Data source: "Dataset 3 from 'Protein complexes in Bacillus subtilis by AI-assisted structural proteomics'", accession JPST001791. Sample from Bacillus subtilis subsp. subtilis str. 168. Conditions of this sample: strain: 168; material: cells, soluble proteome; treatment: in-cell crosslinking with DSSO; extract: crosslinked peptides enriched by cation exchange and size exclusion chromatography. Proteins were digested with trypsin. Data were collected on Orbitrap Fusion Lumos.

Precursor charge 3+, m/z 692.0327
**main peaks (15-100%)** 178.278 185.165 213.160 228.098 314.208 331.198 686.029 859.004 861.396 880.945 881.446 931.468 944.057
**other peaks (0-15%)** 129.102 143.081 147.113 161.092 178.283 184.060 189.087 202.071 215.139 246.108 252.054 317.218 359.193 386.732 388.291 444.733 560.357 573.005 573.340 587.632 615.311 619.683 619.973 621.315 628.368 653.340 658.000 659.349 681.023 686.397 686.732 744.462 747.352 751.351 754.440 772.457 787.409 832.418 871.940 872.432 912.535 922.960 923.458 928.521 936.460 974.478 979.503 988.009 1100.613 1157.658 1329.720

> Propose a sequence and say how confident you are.
VLTPYRLEQLNGDEEGIK
Probability correct: 99%
Runners-up: -

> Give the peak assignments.
881.446 y15^2+ isotope; 880.945 y15^2+; 931.468 y16^2+; 686.029 precursor-H2O^3+; 185.165 a2; 213.160 b2; 861.396 y8; 314.208 b3; 621.315 y16^3+; 747.352 y7; 587.632 y15^3+; 872.432 y15-NH3^2+; 988.009 y17^2+; 147.113 y1; 129.102 y1-H2O; 832.418 y14^2+; 317.218 y3; 974.478 y9; 215.139 internal LT; 922.960 y16-NH3^2+; 787.409 internal PYRLEQ; 1100.613 b9; 659.349 internal PYRLE; 979.503 y17-NH3^2+; 871.940 y15-H2O^2+